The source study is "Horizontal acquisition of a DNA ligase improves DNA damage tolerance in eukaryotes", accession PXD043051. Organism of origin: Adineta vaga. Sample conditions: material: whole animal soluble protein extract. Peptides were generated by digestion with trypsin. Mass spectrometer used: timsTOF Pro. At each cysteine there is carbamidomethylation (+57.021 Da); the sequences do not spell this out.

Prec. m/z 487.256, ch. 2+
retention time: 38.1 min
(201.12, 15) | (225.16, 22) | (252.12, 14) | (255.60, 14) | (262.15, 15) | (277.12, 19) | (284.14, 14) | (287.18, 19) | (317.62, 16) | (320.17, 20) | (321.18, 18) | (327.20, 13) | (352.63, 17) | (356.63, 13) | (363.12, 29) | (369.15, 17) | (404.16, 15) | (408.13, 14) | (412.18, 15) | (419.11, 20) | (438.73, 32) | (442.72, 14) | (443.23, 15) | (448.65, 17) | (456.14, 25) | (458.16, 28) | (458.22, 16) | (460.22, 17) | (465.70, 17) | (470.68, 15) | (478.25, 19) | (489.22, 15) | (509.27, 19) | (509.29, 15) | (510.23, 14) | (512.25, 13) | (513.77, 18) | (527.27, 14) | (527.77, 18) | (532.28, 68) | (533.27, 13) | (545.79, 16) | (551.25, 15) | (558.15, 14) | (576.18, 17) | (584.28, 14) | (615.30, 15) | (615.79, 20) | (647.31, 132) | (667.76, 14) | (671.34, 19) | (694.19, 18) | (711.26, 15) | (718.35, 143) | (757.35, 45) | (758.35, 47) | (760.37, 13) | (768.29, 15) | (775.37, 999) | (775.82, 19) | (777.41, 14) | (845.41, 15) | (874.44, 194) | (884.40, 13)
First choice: VVGADNVGSR
Est. probability: 99%
Modifications: none; Explained intensity: 65%; Bond coverage: 6 of 9; Residues the ladder does not order: N6-G8, S9-R10
Peak annotations: 262.15 (y2) | 327.20 (b4) | 478.25 (parent-H2O^2) | 532.28 (y5) | 647.31 (y6) | 718.35 (y7) | 757.35 (y8-H2O) | 758.35 (y8-NH3) | 775.37 (y8) | 874.44 (y9)